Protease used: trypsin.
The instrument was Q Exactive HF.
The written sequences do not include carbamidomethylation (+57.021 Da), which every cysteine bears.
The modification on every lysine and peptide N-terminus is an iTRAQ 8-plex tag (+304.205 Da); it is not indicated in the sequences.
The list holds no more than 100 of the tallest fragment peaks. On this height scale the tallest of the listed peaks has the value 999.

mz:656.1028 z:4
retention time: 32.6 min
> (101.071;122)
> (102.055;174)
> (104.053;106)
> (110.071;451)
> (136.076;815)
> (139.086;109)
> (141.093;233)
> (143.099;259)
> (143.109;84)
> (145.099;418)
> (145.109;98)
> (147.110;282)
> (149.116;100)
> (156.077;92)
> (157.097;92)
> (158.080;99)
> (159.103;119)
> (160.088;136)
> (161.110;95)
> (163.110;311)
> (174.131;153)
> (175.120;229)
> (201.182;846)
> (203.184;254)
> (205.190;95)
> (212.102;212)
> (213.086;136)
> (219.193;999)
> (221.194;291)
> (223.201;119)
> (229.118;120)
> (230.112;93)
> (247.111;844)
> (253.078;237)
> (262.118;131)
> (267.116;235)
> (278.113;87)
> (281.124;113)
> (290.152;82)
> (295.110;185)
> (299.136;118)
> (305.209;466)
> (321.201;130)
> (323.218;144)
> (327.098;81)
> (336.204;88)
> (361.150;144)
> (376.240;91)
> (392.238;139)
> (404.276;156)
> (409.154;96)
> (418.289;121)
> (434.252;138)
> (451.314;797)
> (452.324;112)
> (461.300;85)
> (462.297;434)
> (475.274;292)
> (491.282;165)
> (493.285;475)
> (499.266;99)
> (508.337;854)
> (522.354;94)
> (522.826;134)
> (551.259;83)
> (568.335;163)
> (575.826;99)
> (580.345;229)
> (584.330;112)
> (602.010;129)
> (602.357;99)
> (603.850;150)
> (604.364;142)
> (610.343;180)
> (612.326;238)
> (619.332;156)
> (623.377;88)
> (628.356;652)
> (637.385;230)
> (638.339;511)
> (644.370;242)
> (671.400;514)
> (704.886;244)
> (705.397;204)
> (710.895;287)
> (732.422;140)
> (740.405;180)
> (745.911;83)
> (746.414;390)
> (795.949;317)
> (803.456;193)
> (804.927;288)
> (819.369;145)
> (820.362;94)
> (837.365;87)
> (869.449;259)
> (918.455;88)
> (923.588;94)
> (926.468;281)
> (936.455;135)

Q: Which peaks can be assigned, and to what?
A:
451.314: y1+
508.337: y2+
671.400: y3+
336.204: y3++
923.588: b2+
462.297: b2++
603.850: b5++
704.886: b7++
740.405: b8++
804.927: b9++
869.449: b10++
926.468: b11++
434.252: y5-NH3++
102.055: immonium E
136.076: immonium Y

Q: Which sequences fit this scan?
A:
1. WKPADSDAEENVYGK, probability 0.99

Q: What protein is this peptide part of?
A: Putative titin isoform X4 (C7M84_016131, A0A423SNU7), residues 2274 to 2288.

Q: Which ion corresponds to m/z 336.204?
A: Ion y3++ is the peak at m/z 336.204: the last 3 residues (YGK), charge 2+.

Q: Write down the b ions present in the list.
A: b2, b5, b7, b8, b9, b10 and b11.

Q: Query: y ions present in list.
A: y1, y2 and y3.